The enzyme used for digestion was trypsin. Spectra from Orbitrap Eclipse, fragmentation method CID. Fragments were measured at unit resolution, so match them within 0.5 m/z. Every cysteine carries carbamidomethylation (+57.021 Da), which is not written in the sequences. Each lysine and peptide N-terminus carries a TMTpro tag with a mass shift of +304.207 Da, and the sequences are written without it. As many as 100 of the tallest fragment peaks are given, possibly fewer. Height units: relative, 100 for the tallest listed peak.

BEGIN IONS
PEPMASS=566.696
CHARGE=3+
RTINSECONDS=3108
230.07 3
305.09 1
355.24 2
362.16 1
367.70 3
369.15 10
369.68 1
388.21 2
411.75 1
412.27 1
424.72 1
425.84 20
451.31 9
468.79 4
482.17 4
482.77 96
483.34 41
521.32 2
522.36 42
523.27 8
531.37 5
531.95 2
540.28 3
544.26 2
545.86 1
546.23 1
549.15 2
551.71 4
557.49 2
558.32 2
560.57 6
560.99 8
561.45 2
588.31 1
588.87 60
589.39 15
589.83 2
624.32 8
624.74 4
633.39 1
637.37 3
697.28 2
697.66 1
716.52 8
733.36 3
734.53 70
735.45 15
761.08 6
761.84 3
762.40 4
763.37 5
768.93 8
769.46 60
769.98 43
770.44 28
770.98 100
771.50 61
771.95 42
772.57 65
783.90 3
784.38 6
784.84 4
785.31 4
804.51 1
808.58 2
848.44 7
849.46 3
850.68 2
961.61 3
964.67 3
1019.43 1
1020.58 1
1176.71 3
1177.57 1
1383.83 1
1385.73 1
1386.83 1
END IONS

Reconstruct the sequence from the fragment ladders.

Precursor (3+) at m/z 566.696: neutral mass 1697.066 Da.

y series, read from the C-terminus, beginning at water plus a proton (19.018):
y1 451.31: +432.29 = K(+304.21)
y2 522.36: +71.05 = A
y3 637.37: +115.01 = D
y4 734.53: +97.16 = P
y5 848.44: +113.91 = N
y6 961.61: +113.17 = L/I
From the last y ion to the whole peptide (MH+): 736.46 = K(+304.21) with the terminal +304.21

b series, read from the N-terminus, starting from a proton (1.007):
b? 964.67: +963.66 = an open gap
b? 1176.71: +212.04 = a gap consistent with D + P, or L/I + V
From the end of the b ladder to the whole peptide (MH+, less water): 503.35 = a gap consistent with A + K(+304.21)

The peptide matched here is KLNPDAK; its mass is calculated as 1697.066 Da. Caveat: nothing in these steps tells L from I.

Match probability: 0.99
Ions assigned:
ion	m/z
y1	451.31
y2	522.36
y3	637.37
y4	734.53
y4^2+	367.70
y5	848.44
y6	961.61
b1^2+	369.15
b2^2+	425.84
b3	964.67
b3^2+	482.77
b4^2+	531.37
b5	1176.71
b5^2+	588.87
b6^2+	624.32
y4-18	716.52
precursor-18^3+	560.99
y2 13C	523.27
y4 13C	735.45
y5 13C	849.46
b5 13C	1177.57